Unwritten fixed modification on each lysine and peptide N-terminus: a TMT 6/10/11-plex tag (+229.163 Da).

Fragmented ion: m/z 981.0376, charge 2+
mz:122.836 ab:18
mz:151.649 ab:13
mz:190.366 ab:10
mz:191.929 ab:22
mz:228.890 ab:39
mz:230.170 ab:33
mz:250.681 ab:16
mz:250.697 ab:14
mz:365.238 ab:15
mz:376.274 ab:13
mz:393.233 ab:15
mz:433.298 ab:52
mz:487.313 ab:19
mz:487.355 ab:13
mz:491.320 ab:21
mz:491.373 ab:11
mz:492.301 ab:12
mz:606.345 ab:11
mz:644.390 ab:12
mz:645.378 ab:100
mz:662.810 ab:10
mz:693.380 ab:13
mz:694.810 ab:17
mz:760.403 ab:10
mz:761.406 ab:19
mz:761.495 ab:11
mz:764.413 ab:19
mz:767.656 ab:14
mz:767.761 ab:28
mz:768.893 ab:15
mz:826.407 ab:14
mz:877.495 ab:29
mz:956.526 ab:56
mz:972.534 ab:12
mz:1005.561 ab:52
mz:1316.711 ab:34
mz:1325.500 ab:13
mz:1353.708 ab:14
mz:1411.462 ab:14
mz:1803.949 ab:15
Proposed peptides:
1. YVNSALQPVDPN[Deamidated]GK, probability 99%
PTMs: deamidation on N12
Elemental formula: C82[13C]8H143N19[15N]2O27
Error: -3.3 ppm
Intensity explained: 55%
Bond coverage: 11 of 13
Observed mass: 1960.061 Da
Ions assigned:
376.27: y_1
433.30: y_2
645.38: y_4
760.40: y_5
956.53: y_7
393.23: b_1
492.30: b_2
606.35: b_3
693.38: b_4
764.41: b_5
877.50: b_6
1005.56: b_7
1316.71: b_10
365.24: a_1
972.53: parent-NH3^2+
230.17: tag ion

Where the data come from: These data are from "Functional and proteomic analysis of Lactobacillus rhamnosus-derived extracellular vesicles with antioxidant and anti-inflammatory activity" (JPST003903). Species sampled: Lacticaseibacillus rhamnosus. Experimental condition: strain: BS-Pro-8 (KCTC 15876BP); material: bacterial vesicles (extracellular vesicles and cell-derived vesicles, pooled); method: TMT 6-plex, nano-LC C18, Orbitrap Exploris 480; tmt channels: extracellular vesicles and cell-derived vesicles. Proteolysis: trypsin. Peptide fragmentation: HCD.